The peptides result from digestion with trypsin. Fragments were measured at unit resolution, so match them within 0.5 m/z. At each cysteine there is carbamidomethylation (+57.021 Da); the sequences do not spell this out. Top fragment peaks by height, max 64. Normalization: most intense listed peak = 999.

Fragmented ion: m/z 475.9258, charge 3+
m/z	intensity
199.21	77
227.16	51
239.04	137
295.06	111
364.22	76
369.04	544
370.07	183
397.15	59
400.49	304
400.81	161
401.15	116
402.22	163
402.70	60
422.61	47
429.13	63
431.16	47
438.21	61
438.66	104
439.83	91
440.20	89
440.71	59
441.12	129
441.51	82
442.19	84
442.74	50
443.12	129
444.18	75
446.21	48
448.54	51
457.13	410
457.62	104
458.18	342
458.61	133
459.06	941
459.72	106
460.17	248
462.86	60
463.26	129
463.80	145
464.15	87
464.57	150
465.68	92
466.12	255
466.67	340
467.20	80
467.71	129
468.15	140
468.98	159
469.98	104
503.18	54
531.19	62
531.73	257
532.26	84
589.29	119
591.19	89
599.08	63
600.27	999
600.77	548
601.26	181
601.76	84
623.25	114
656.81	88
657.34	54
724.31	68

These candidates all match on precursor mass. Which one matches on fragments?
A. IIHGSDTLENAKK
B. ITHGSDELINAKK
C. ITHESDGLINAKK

A: IIHGSDTLENAKK.

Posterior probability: 0.99
Annotated peaks:
| m/z | ion |
|---|---|
| 199.21 | a2 |
| 227.16 | b2 |
| 364.22 | b3 |
| 400.49 | y11 3+ |
| 402.22 | y7 2+ |
| 503.18 | y9 2+ |
| 531.73 | y10 2+ or b10-H2O 2+ |
| 589.29 | y5 |
| 600.27 | y11 2+ |
| 623.25 | b6 |
| 656.81 | y12 2+ |
| 724.31 | b7 |